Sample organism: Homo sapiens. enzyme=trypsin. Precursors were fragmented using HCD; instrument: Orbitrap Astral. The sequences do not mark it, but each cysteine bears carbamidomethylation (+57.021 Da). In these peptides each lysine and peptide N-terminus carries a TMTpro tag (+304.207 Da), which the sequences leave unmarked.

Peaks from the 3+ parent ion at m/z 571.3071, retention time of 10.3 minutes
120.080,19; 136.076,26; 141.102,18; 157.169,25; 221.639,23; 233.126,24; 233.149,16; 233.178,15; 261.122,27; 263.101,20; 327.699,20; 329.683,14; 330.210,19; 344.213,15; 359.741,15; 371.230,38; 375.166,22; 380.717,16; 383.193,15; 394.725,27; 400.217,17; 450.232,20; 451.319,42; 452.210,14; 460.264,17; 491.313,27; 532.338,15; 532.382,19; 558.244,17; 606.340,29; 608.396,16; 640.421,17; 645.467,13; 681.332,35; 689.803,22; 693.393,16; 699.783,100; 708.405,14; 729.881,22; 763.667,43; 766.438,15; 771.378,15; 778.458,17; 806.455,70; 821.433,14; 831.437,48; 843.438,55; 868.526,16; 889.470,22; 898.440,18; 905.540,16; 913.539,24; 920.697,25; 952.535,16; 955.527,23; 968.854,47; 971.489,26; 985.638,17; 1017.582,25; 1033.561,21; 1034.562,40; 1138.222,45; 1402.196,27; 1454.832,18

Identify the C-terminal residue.
L/I = leucine or isoleucine.

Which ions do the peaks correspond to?
y2 at 233.149, b2 at 491.313, b3 at 606.340, b5 at 806.455, b7 at 1034.562, y4-H2O at 400.217, a5 at 778.458, immonium Y at 136.076

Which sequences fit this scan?
VSDTVVEPYNATL
How sure: 0.99

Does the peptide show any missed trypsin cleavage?
No.

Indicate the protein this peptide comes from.
Tubulin beta-3 chain (TUBB3, Q13509), residues 175 to 187 (not unique: other genes encoding it, 8).

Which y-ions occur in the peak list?
y2.

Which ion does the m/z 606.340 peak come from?
The ion observed at m/z 606.340 is b3. It represents the first 3 residues (VSD), charge 1+.